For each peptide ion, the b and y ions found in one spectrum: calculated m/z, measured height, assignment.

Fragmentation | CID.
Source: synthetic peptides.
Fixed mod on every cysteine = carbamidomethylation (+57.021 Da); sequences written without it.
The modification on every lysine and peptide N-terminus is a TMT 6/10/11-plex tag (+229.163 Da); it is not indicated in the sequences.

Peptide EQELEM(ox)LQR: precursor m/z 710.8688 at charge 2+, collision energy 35
303.178	20	y2
359.213	240	b1
416.262	50	y3
487.271	120	b2
531.766	20	y8 2+
563.297	300	y4
616.314	599	b3
692.340	110	y5
729.398	240	b4
805.424	300	y6
858.441	999	b5
934.466	80	y7
1005.476	250	b6
1062.525	230	y8
1118.560	210	b7
1246.619	240	b8

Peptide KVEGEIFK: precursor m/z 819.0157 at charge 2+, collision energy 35
376.276	569	y1
383.239	10	y4 2+
411.750	20	y5 2+
501.305	160	b5 2+
523.344	609	y2
525.805	10	y7 2+
557.847	180	b6 2+
587.428	999	b1
631.381	230	b7 2+
636.428	679	y3
686.497	739	b2
765.471	769	y4
822.492	290	y5
872.561	90	b4
951.535	529	y6
1001.603	769	b5
1050.603	929	y7
1114.687	400	b6
1261.756	549	b7

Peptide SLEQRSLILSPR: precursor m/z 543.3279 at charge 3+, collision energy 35
175.119	20	y1
272.172	20	y2
317.202	30	b1
359.204	40	y3
422.248	130	b5 2+
430.286	60	b2
465.764	40	b6 2+
471.298	20	y8 2+
472.288	100	y4
522.306	80	b7 2+
535.327	999	y9 2+
559.329	579	b3
578.848	60	b8 2+
585.372	70	y5
599.849	10	y10 2+
635.390	90	b9 2+
656.391	40	y11 2+
678.906	220	b10 2+
687.387	30	b4
698.456	40	y6
727.432	50	b11 2+
785.488	90	y7

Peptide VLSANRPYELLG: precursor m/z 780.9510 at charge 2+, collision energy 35
329.239	30	b1
435.772	10	b6 2+
442.323	20	b2
529.355	20	b3
565.830	10	b8 2+
594.313	10	y5
600.392	20	b4
616.835	40	y11 2+
630.351	999	b9 2+
686.893	719	b10 2+
691.366	10	y6
714.435	50	b5
743.435	599	b11 2+
870.536	20	b6
961.510	10	y8
1032.547	20	y9
1119.579	40	y10
1232.663	70	y11
1259.695	20	b9
1372.779	10	b10